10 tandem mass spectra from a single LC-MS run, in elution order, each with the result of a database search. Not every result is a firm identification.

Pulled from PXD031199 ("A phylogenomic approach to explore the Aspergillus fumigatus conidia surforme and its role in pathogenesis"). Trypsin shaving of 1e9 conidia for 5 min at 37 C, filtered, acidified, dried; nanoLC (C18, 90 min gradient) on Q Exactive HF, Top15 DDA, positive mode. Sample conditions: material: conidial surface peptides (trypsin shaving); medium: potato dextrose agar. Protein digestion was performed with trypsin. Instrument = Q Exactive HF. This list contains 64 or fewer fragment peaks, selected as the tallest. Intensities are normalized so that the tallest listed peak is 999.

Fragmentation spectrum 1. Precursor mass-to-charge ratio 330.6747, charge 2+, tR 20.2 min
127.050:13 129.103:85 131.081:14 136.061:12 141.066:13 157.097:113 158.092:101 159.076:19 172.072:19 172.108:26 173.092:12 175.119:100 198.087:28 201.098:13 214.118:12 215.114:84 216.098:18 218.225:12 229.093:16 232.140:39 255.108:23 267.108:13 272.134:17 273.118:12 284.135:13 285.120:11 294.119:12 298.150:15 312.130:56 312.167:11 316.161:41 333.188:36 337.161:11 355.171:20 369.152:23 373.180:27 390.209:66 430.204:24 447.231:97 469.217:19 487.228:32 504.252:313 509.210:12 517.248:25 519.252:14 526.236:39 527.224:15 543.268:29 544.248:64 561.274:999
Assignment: VGGSANR (confidence 0.95)
Bond coverage: 4 of 6
Fragment assignments: y_1 at 175.119 | y_4 at 447.231 | y_5 at 504.252 | y_6 at 561.274 | b_2 at 157.097 | b_3 at 214.118 | y_1-NH3 at 158.092 | y_2-NH3 at 272.134 | y_4-NH3 at 430.204 | y_4-H2O^2 at 215.114 | y_5-NH3 at 487.228 | y_6-H2O at 543.268 | y_6-NH3 at 544.248 | a_2 at 129.103 | internal SA-CO at 131.081 | internal SA-H2O at 141.066 | internal SA at 159.076 | internal GSA-H2O at 198.087 | internal GSA at 216.098 | internal SAN-H2O at 255.108 | internal SAN at 273.118

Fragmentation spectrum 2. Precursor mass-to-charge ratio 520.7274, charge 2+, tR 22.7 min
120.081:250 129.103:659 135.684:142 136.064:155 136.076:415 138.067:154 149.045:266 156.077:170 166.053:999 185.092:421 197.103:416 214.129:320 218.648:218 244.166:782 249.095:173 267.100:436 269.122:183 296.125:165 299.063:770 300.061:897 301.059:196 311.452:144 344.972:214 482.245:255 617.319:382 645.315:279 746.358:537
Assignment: GRPNGYETM(+15.99) (confidence 0.99)
Bond coverage: 5 of 8; Cleavage: one end was not made by the enzyme
Fragment assignments: y_1 at 166.053 | y_2 at 267.100 | b_2 at 214.129 | b_5 at 482.245 | b_6 at 645.315 | b_2-NH3 at 197.103 | internal PNG at 269.122 | imm(Y) at 136.076

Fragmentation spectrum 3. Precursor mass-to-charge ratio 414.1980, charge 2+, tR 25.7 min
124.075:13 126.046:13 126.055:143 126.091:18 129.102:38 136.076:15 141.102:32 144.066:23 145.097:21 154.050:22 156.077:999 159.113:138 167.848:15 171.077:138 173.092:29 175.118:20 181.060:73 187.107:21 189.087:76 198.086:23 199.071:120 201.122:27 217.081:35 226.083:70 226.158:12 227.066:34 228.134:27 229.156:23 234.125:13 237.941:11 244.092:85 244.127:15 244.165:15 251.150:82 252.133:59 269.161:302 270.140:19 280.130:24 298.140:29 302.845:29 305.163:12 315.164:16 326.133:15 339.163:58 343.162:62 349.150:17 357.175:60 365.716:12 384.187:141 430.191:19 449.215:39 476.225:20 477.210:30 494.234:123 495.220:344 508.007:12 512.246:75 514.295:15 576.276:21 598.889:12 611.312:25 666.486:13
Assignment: ESVQDLH (confidence 0.99)
Bond coverage: 5 of 6; Cleavage: one end was not made by the enzyme
Fragment assignments: y_1 at 156.077 | y_2 at 269.161 | y_3 at 384.187 | y_4 at 512.246 | y_5 at 611.312 | b_2 at 217.081 | y_2-H2O at 251.150 | y_4-H2O at 494.234 | y_4-NH3 at 495.220 | b_2-H2O at 199.071 | b_3-H2O at 298.140 | a_2 at 189.087 | internal SV-CO at 159.113 | internal SV at 187.107 | internal VQ at 228.134 | internal QD at 244.092 | internal SVQ at 315.164 | internal VQD at 343.162 | internal QDL at 357.175 | internal SVQD at 430.191

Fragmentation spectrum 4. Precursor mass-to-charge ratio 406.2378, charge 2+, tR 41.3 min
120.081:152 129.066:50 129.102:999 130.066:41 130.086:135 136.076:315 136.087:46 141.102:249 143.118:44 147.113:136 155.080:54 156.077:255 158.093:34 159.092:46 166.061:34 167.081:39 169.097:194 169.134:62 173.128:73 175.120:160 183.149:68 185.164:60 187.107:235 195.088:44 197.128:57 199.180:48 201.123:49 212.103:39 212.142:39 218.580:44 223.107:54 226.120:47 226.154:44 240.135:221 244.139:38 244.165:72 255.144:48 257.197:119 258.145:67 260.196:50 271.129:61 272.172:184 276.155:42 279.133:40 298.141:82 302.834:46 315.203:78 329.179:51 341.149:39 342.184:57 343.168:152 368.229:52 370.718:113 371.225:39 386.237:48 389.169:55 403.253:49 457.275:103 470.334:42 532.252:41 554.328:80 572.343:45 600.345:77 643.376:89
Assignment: KEPAAKPA (confidence 0.90)
Bond coverage: 6 of 7; Cleavage: one end was not made by the enzyme
Fragment assignments: y_2 at 187.107 | y_3 at 315.203 | y_4 at 386.237 | y_5 at 457.275 | y_6 at 554.328 | y_7^2 at 342.184 | b_2 at 258.145 | y_2-H2O at 169.097 | y_4-H2O at 368.229 | b_2-H2O at 240.135

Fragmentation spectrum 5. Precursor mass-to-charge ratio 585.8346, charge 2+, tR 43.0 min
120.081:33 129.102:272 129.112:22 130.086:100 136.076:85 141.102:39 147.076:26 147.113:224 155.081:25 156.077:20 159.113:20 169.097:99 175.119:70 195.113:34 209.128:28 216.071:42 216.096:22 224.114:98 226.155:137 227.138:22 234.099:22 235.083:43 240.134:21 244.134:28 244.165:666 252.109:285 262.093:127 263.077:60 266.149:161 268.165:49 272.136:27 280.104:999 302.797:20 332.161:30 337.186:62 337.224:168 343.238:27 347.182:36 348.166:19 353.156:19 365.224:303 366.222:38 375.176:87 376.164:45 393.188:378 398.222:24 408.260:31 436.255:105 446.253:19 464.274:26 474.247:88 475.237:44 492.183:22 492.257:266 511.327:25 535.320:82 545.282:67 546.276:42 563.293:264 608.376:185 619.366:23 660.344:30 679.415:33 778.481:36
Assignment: (+27.99)-NHIVAPPAVPK (confidence 0.80); other (confidence 0.20)
Fragment assignments: y_1 at 147.113 | y_2 at 244.165 | y_3 at 343.238 | y_5 at 511.327 | y_6 at 608.376 | y_7 at 679.415 | y_8 at 778.481 | b_2 at 280.104 | b_3 at 393.188 | b_4 at 492.257 | b_5 at 563.293 | b_6 at 660.344 | y_1-H2O at 129.102 | y_1-NH3 at 130.086 | y_2-H2O at 226.155 | y_2-NH3 at 227.138 | b_2-H2O at 262.093 | b_2-NH3 at 263.077 | b_3-H2O at 375.176 | b_3-NH3 at 376.164 | b_4-H2O at 474.247 | b_5-H2O at 545.282 | a_2 at 252.109 | internal AP-CO at 141.102 | internal AP at 169.097 | internal PP at 195.113 | internal APP at 266.149 | internal VAP at 268.165 | internal APPA at 337.186

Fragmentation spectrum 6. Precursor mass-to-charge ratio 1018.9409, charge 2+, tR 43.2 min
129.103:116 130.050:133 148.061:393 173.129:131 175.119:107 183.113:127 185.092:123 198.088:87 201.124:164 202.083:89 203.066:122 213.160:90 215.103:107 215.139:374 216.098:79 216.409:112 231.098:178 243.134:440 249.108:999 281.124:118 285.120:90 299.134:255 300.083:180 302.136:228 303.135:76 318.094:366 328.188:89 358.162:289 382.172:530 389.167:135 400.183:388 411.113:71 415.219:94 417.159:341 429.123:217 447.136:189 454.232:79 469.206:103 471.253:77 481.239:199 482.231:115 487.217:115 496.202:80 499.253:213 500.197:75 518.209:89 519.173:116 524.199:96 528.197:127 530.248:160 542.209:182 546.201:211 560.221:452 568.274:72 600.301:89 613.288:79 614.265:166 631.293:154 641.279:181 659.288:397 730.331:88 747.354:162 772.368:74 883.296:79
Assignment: LEDSDVIDDSNSPSNTVTE (confidence 0.90)
Bond coverage: 8 of 18; Cleavage: one end was not made by the enzyme
Fragment assignments: y_1 at 148.061 | y_2 at 249.108 | y_7 at 747.354 | b_2 at 243.134 | b_3 at 358.162 | b_5 at 560.221 | b_6 at 659.288 | b_7 at 772.368 | y_1-H2O at 130.050 | y_2-H2O at 231.098 | y_7-NH3 at 730.331 | b_5-H2O at 542.209 | b_6-H2O at 641.279 | a_2 at 215.139 | a_6 at 631.293 | internal NSP-H2O at 281.124 | internal NSP at 299.134 | internal DSD-H2O at 300.083 | internal SDV at 302.136 | internal DSD at 318.094 | internal DVI at 328.188 | internal PSNT at 400.183 | internal SDVI at 415.219 | internal DSDV at 417.159 | internal EDSD at 447.136 | internal PSNTV at 499.253 | internal PSNTVT at 600.301

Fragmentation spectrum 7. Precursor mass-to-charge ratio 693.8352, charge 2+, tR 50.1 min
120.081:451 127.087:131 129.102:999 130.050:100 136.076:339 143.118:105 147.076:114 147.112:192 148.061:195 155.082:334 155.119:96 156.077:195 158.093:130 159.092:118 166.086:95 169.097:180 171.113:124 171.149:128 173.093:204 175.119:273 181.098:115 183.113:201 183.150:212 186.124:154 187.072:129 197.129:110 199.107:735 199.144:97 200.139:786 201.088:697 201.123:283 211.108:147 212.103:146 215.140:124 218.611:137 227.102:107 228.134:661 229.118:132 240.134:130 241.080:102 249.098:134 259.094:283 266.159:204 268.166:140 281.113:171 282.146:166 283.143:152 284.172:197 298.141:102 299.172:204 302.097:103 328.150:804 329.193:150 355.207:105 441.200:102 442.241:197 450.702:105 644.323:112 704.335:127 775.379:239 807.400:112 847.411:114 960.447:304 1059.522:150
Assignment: (+27.99)-VAEVNAAFDSAHK (confidence 0.85); other (confidence 0.15)
Bond coverage: 9 of 12
Fragment assignments: y_1 at 147.112 | y_2 at 284.172 | y_3 at 355.207 | y_4 at 442.241 | y_6 at 704.335 | y_7 at 775.379 | y_9 at 960.447 | y_10 at 1059.522 | b_2 at 199.107 | b_3 at 328.150 | y_1-H2O at 129.102 | y_2-H2O at 266.159 | b_2-H2O at 181.098 | a_2 at 171.113 | imm(F) at 120.081

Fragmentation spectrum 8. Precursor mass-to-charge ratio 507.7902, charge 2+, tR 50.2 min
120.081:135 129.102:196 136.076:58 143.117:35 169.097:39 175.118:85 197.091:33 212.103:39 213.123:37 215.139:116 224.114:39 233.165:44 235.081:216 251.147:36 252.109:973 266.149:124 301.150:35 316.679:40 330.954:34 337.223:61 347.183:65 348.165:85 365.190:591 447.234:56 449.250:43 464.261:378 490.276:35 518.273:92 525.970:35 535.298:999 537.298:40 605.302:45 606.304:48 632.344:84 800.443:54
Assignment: NHIVAPPAVP (confidence 0.99)
Bond coverage: 6 of 9; Cleavage: one end was not made by the enzyme
Fragment assignments: y_2 at 215.139 | b_2 at 252.109 | b_3 at 365.190 | b_4 at 464.261 | b_5 at 535.298 | b_6^2 at 316.679 | b_8 at 800.443 | b_2-NH3 at 235.081 | b_3-H2O at 347.183 | b_3-NH3 at 348.165 | b_4-NH3 at 447.234 | b_5-NH3 at 518.273 | a_2 at 224.114 | internal AP at 169.097 | internal APP at 266.149

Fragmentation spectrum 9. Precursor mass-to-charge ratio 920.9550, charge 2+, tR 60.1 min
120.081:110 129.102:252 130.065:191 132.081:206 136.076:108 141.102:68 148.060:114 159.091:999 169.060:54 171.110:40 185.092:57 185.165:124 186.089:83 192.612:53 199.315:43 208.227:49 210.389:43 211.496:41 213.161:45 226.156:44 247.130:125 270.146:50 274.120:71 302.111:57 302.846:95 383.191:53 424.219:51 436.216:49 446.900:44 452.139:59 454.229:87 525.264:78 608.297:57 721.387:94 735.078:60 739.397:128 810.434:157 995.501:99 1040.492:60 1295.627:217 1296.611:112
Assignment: APSPTATLAGQNADWIVE (confidence 0.90)
Bond coverage: 8 of 17; Cleavage: one end was not made by the enzyme
Fragment assignments: y_1 at 148.060 | y_2 at 247.130 | b_5 at 454.229 | b_6 at 525.264 | b_8 at 739.397 | b_9 at 810.434 | b_11 at 995.501 | b_14 at 1295.627 | b_5-H2O at 436.216 | b_7-H2O at 608.297 | b_8-H2O at 721.387 | a_2 at 141.102 | internal PS at 185.092 | internal IV-CO at 185.165 | internal GQ at 186.089 | internal IV at 213.161 | internal PTA at 270.146 | internal DW-CO at 274.120 | internal DW at 302.111 | internal PSPT at 383.191 | imm(W) at 159.091

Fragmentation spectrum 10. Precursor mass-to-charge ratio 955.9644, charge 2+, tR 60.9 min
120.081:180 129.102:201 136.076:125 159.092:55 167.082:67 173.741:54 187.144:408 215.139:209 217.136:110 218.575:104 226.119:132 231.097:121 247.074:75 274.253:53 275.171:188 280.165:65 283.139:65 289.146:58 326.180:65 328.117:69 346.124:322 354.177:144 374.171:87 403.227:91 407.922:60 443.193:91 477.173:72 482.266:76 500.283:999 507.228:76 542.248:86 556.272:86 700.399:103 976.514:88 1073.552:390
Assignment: TLTEDMFPFESLPQGAK (confidence 0.65); SLTEEMFPFESLPQGAK (confidence 0.25)
The evidence is split between these peptides.
Fragment assignments (first sequence): y_3 at 275.171 | y_4 at 403.227 | y_5 at 500.283 | y_7 at 700.399 | y_9 at 976.514 | y_10 at 1073.552 | b_2 at 215.139 | y_1-H2O at 129.102 | b_5-H2O at 542.248 | a_2 at 187.144 | internal PQ at 226.119 | internal TE at 231.097 | internal DM at 247.074 | internal PQG at 283.139 | internal TED-H2O at 328.117 | internal TED at 346.124 | internal PQGA at 354.177 | internal PFE at 374.171 | imm(F) at 120.081